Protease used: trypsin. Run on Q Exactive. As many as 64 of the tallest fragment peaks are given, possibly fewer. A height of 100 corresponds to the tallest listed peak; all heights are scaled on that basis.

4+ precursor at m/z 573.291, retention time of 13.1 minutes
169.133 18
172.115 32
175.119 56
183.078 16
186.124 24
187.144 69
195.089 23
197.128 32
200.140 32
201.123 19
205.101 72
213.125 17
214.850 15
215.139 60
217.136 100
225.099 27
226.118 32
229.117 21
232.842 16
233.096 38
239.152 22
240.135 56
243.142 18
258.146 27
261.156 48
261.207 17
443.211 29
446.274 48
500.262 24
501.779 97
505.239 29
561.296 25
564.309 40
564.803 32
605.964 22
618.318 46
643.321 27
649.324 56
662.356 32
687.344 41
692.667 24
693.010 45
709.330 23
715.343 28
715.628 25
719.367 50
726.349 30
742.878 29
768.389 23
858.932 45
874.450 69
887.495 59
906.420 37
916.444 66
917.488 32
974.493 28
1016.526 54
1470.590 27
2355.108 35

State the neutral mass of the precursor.
Subtract 1.00728 from the m/z and multiply the result by 4: 2289.135 Da.

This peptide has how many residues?
Peptide length = 20 residues.

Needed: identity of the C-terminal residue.
Lysine [K].

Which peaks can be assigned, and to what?
a2 = 187.144, y16^2 = 916.444, b2 = 215.139, y2 = 261.156, y4 = 446.274, y15^2 = 858.932, y12^2 = 687.344, y8 = 906.420, y6 = 662.356, b8 = 917.488, b2-H2O = 197.128, y19^3 = 726.349, y13-NH3^2 = 742.878, b19^3 = 715.343, b6-H2O = 643.321, y5 = 561.296, y18^3 = 692.667

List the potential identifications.
ITMIDSQKPNQKDETN(+0.98)GKNK (0.99)

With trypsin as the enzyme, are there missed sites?
Missed cleavages: 2; C-terminal to K12 and K18.

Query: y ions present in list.
y2, y4, y5, y6, y8, y12, y15, y16, y18 and y19.

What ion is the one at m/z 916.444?
Ion: y16^2. m/z: 916.444. Corresponds to the last 16 residues (DSQKPNQKDETNGKNK), charge 2+.